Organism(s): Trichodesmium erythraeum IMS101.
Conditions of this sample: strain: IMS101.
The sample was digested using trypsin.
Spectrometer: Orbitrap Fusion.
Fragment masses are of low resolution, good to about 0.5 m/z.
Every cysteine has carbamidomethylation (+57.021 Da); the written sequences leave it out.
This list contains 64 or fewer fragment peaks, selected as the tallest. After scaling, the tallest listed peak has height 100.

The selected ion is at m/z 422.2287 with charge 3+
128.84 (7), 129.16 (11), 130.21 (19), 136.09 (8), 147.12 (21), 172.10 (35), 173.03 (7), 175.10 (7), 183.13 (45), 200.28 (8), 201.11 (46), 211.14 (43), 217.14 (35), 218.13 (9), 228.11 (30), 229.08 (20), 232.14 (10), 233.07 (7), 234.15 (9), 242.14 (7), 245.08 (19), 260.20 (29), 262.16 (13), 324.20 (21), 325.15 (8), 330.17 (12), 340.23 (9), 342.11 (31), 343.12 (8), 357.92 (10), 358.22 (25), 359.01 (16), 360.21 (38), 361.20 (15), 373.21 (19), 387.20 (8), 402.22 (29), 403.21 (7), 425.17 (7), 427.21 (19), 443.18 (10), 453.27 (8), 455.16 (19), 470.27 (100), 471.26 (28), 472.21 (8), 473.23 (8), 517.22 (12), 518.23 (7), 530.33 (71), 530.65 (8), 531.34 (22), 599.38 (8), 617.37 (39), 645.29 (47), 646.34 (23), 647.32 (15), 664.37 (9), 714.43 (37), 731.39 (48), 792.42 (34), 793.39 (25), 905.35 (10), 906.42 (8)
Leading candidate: MLDLFDGIGRK - 99%
Calculated monoisotopic mass: 1263.6645 Da; Error: -0.2 ppm; Explained intensity: 25%; Bonds covered: 6 of 10; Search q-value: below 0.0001; Protein match: Glutathione S-transferase-like (Tery_4017, Q10XI9); Location: 217-227; Species: Trichodesmium erythraeum; Order not fixed by the main ion series: M1-L2, D3-L4, G7-I8, G9-R10
Peak identities: 530.33 y5+; 645.29 y6+; 360.21 y3+; 217.14 a2+; 792.42 y7+; 342.11 b3-H2O+; 646.34 y6+ isotope; 147.12 y1+; 245.08 b2+; 905.35 b8+; 453.27 y8++ or b8++